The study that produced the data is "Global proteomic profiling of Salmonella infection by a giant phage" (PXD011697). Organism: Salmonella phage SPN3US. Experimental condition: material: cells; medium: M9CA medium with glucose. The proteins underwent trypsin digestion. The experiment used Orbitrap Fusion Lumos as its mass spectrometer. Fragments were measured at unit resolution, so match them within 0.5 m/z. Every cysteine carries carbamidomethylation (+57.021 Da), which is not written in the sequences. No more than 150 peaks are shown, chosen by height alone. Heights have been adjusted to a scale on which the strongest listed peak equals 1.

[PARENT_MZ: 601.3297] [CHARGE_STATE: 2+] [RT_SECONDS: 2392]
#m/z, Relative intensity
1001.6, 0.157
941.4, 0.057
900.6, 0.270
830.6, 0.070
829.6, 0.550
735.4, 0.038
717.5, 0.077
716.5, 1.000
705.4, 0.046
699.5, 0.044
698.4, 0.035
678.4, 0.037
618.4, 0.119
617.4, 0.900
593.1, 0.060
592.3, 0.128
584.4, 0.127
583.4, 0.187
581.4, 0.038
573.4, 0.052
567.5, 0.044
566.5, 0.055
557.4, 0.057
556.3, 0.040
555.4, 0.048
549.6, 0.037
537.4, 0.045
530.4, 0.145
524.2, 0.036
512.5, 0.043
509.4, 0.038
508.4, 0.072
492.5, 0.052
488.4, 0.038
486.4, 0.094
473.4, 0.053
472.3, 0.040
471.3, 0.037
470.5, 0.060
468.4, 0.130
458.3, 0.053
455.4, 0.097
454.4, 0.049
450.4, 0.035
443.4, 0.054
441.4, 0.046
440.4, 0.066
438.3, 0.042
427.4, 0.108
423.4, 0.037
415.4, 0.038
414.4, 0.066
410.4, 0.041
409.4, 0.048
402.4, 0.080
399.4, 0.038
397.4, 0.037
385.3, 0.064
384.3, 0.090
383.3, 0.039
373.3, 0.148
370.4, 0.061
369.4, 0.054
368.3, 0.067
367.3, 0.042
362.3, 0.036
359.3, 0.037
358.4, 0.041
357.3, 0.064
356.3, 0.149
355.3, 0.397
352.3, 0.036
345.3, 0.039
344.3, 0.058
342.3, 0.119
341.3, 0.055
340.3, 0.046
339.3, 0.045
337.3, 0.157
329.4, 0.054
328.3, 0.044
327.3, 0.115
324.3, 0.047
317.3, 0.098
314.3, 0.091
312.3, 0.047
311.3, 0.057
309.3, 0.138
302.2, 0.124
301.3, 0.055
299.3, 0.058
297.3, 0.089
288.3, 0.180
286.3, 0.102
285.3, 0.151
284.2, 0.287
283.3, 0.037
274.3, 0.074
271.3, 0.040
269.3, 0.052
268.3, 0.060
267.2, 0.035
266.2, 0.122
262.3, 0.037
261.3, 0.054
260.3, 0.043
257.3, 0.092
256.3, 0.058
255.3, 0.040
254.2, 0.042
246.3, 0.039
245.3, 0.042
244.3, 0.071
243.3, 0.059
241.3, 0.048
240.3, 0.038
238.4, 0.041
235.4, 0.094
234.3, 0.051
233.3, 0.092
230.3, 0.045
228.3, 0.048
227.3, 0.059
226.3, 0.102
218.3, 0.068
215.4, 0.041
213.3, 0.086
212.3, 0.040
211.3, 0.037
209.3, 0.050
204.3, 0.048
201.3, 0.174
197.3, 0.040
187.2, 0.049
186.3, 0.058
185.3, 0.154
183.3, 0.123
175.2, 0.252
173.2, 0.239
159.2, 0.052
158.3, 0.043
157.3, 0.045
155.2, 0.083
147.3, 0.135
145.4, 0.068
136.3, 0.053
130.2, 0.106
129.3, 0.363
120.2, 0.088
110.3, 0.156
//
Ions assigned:
* 716.5 = y6
* 617.4 = y5
* 829.6 = y7
* 355.3 = b4-H2O
* 284.2 = b3-H2O
* 900.6 = y8
* 175.2 = y1
* 173.2 = a2
* 201.3 = b2
* 1001.6 = y9
* 373.3 = b4
* 530.4 = y4
* 309.3 = y5^2
* 468.4 = b5-H2O
* 592.3 = parent-H2O^2
* 302.2 = b3
* 618.4 = y5 13C
* 486.4 = b5
* 384.3 = y3-H2O
* 717.5 = y6 13C
* 830.6 = y7 13C
* 256.3 = y2-H2O
* 698.4 = y6-H2O
Likeliest peptide: EATALVSQQVR (confidence 99%)
Chemical formula: C50H88N16O18; Precursor mass error: -1.2 ppm; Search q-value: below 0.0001; Observed mass: 1200.645 Da; Order not fixed by the main ion series: E1-A2, Q8-V10